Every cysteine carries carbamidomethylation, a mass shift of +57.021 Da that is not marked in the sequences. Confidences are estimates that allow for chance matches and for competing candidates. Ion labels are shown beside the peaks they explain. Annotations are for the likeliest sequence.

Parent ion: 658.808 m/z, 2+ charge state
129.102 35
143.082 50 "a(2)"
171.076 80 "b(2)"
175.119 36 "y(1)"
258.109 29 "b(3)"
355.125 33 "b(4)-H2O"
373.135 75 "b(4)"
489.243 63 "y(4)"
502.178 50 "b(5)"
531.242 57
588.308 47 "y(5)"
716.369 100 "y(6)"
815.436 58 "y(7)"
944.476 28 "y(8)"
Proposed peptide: [Delta:H(2)C(2)]-SGSDEVQVGQER
Confidence in the match: fairly confident
Other candidates: -
Mods: an acetaldehyde adduct on the N-terminus; Calculated mass: 1315.6004 Da; Explained intensity: 88%; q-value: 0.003; Species: Equus caballus; Observed mass: 1315.601 Da

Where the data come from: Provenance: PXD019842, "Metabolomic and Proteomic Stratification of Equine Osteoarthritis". The origin of the sample is Equus caballus. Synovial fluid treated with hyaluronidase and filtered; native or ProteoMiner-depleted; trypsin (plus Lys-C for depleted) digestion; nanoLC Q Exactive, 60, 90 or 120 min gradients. The sample: material: synovial fluid; extract: ProteoMiner depleted. The protease here was trypsin. Note that the instrument was Q Exactive.